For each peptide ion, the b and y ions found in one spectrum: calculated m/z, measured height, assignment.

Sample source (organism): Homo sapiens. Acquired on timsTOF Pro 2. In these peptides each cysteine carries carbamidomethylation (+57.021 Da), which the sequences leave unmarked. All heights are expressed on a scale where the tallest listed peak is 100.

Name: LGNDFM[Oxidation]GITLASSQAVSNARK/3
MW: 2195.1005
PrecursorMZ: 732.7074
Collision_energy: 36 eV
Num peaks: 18
337.701 95 y6^2
488.294 51 y4
524.281 78 y10^2
559.799 47 y11^2
575.326 50 y5
674.394 52 y6
745.432 58 y7
751.918 100 y15^2
825.436 75 y16^2
873.490 23 y8
898.970 64 y17^2
956.483 95 y18^2
960.522 50 y9
965.440 36 b9
1042.016 64 y20^2
1047.554 34 y10
1118.591 46 y11
1149.561 30 b11

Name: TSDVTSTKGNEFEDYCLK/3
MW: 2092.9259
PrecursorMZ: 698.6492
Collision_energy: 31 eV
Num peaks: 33
304.114 22 b3
403.182 27 b4
420.228 15 y3
487.718 17 y7^2
496.238 21 b10^2
504.230 11 b5
560.759 13 b11^2
583.291 16 y4
591.262 20 b6
609.261 15 y9^2
637.772 10 y10^2
698.318 13 y5
698.815 6 b13^2
701.819 17 y11^2
752.343 15 y12^2
756.328 16 b14^2
795.859 30 y13^2
820.405 5 b8
827.360 19 y6
837.860 27 b15^2
846.383 95 y14^2
877.426 3 b9
895.917 21 y15^2
953.430 100 y16^2
974.417 18 b17^2
974.429 15 y7
991.469 11 b10
996.946 27 y17^2
1103.471 9 y8
1120.512 10 b11
1217.514 11 y9
1274.536 9 y10
1402.631 6 y11

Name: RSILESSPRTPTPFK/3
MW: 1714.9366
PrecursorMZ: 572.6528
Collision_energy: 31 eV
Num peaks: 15
357.224 48 b3
391.234 46 y3
472.272 100 y8^2
513.788 73 b9^2
515.788 77 y9^2
559.304 43 y10^2
564.312 76 b10^2
589.334 40 y5
599.351 60 b5
663.362 60 b12^2
680.367 29 y12^2
690.382 35 y6
773.415 24 b7
785.423 49 b14^2
1117.600 35 y10

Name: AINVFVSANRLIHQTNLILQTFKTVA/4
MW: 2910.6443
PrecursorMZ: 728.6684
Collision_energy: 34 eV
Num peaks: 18
418.266 59 y4
454.266 70 y8^2
565.334 45 y5
666.382 52 y6
718.412 49 b13^2
782.441 28 b14^2
794.441 55 y7
889.987 49 b16^2
907.525 100 y8
920.538 30 y16^2
946.529 39 b17^2
1003.071 82 b18^2
1020.609 15 y9
1059.613 34 b19^2
1091.129 25 y19^2
1134.645 31 y20^2
1257.713 37 y22^2
1298.758 31 b12